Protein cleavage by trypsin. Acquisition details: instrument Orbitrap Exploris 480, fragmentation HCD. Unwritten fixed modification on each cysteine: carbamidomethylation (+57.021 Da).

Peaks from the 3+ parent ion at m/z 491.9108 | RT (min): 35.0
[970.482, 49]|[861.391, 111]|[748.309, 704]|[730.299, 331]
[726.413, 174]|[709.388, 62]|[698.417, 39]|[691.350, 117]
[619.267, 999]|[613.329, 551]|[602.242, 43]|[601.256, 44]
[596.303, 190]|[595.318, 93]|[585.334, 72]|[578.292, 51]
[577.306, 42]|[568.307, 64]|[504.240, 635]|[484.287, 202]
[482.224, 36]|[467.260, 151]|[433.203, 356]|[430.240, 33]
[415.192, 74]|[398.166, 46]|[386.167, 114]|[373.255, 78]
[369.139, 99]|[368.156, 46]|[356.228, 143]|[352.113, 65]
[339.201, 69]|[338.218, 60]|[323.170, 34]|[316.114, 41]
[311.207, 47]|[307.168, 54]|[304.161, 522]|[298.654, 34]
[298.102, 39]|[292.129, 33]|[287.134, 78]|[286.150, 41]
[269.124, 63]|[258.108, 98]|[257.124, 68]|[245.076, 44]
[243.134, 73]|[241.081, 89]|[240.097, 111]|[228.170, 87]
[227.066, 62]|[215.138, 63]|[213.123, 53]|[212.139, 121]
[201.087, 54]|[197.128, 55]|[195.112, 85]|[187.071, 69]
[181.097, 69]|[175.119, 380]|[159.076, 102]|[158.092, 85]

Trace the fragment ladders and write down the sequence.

The precursor is at m/z 491.9108, its charge is 3+, and its neutral mass is 1472.711 Da.

y series, read from the C-terminus, starting from water plus a proton (19.018):
y1 175.119: +156.101 = R
y2 304.161: +129.042 = E
y3 433.203: +129.042 = E
y4 504.240: +71.037 = A
y5 619.267: +115.027 = D
y6 748.309: +129.042 = E
y7 861.391: +113.082 = L/I
Remaining mass between the last y ion and MH+: 612.33 = residues left unassigned

b ladder, read from the N-terminal end, beginning with a proton (1.007):
b2 228.170: +227.163 = a gap (could be K + V, in either order)
b3 356.228: +128.058 = Q
b4 484.287: +128.059 = Q
b5 613.329: +129.042 = E
b6 726.413: +113.084 = L/I
b8 970.482: +244.069 = a gap (could be D + E, or M(+15.99) + P, in either order)

Sequence with mass gaps: {227.163}QQELEDAEER. I and L are not distinguished.

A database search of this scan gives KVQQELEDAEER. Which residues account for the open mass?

KV accounts for the 227.163 gap (calc. 227.163).
Peptide mass: 1472.711 Da (calculated).

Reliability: 99%
Fragment annotation:
175.119 → y1 +R
304.161 → y2 +E
433.203 → y3 +E
504.240 → y4 +A
619.267 → y5 +D
748.309 → y6 +E
861.391 → y7 +L
228.170 → b2 +KV
356.228 → b3 +Q
484.287 → b4 +Q
613.329 → b5 +E
307.168 → b5²⁺
726.413 → b6 +L
970.482 → b8 +ED
158.092 → y1-NH3
286.150 → y2-H2O
287.134 → y2-NH3
415.192 → y3-H2O
601.256 → y5-H2O
602.242 → y5-NH3
730.299 → y6-H2O
338.218 → b3-H2O
339.201 → b3-NH3
467.260 → b4-NH3
595.318 → b5-H2O
596.303 → b5-NH3
298.654 → b5-NH3²⁺
709.388 → b6-NH3
585.334 → a5
698.417 → a6
159.076 → int. DA-CO
187.071 → int. DA
201.087 → int. AE
215.138 → int. EL-CO
227.066 → int. ED-H2O
240.097 → int. QE-H2O
243.134 → int. EL
245.076 → int. ED
257.124 → int. QQ
258.108 → int. QE
298.102 → int. EDA-H2O
316.114 → int. EDA
368.156 → int. QQE-H2O
386.167 → int. QQE